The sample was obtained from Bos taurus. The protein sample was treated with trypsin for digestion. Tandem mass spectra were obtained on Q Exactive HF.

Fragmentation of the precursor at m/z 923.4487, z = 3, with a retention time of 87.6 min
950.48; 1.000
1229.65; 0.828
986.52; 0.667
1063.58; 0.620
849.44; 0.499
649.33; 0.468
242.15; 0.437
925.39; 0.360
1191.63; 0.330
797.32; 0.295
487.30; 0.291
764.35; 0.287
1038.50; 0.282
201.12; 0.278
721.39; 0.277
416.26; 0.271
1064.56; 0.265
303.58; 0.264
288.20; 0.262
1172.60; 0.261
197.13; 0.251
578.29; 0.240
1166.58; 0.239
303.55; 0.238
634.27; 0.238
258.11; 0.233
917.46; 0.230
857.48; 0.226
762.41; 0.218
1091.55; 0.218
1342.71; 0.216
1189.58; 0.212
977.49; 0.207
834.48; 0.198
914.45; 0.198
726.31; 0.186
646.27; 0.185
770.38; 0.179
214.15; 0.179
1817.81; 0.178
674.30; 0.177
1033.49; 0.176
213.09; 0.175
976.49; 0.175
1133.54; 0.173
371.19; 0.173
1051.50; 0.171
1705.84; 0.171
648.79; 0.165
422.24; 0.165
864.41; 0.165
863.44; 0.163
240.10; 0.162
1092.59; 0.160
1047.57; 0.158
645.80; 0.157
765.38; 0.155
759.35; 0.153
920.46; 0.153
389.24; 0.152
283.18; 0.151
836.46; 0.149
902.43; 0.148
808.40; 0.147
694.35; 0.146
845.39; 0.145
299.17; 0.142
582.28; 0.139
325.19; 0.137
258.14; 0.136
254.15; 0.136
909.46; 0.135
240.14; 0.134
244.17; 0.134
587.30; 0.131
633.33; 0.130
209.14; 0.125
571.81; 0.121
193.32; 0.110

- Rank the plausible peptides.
  YC(pam)M(ox)QLAQIQEMIGSVEEQLAQLR
Match confidence: 99%
Runners-up: none

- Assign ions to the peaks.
  288.20,y2
371.19,internal IQE
416.26,y3
487.30,y4
578.29,y10-NH3 2+
726.31,b5
797.32,b6
857.48,y7
917.46,precursor-H2O 3+
925.39,b7
977.49,y17-H2O 2+
986.52,y8
1038.50,b8
1229.65,y11
1342.71,y12
Apparently also in the isolation window: FAAEHTIFASNTSSLQITSLANSTTR (3+, m/z 923.46): y6 649.33, y7 762.41, b7 770.38, y8 849.44, y10 1063.58, y11 1191.63